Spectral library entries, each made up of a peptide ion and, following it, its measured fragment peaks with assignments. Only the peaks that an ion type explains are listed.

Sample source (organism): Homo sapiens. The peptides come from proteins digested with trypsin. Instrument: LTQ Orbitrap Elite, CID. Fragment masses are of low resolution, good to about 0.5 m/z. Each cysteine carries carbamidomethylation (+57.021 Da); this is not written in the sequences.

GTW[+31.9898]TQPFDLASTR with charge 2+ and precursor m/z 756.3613
BEGIN PEAKS
(363.27, 47) y3
(434.29, 63) y4
(478.11, 80) b4
(547.44, 47) y5
(588.31, 188) b5-H2O
(606.44, 142) b5
(645.41, 53) y6-NH3
(662.32, 66) y6
(668.53, 114) y11-H2O(2+)
(703.36, 55) b6
(809.46, 77) y7
(906.48, 999) y8
(907.48, 495) y8+i
(1034.64, 85) y9
(1060.58, 49) b9-H2O
(1135.79, 91) y10
(1136.74, 50) y10+i
(1335.63, 54) y11-H2O
END PEAKS
Probability: 90%

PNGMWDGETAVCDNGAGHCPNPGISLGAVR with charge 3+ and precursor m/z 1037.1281
BEGIN PEAKS
(602.41, 128) y6
(684.51, 163) y20(3+)
(701.36, 287) b6
(839.20, 343) y17(2+)
(869.56, 353) y9
(870.62, 214) y9+i
(887.44, 139) b8
(896.85, 95) y18(2+)
(976.74, 529) y19(2+)
(983.58, 86) y10
(1080.61, 616) y11
(1081.67, 353) y11+i
(1111.95, 450) y22(2+)
(1176.88, 199) y23(2+)
(1198.44, 84) b23(2+)
(1205.29, 999) y24(2+)
(1240.62, 254) y12
(1241.74, 180) y12+i
(1254.71, 83) b24(2+)
(1262.92, 641) y25(2+)
(1298.26, 87) b25(2+)
(1355.85, 717) y26(2+)
(1433.65, 99) b13
(1434.56, 166) y14
(1449.89, 459) y28(2+)
(1676.97, 135) y17
END PEAKS
Probability: 99%

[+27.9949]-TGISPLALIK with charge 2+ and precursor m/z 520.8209
BEGIN PEAKS
(272.20, 77) a3
(300.14, 366) b3
(369.27, 78) b4-H2O
(370.18, 15) b4-H2O+i
(373.28, 55) y3
(387.32, 206) b4
(427.81, 144) y8(2+)
(579.45, 16) b6-H2O
(654.64, 999) y6
(668.41, 82) b7
(723.48, 55) y7-H2O
(741.53, 796) y7
(742.42, 48) y7+i
(781.60, 33) b8
(894.45, 92) b9
END PEAKS
Probability: 85%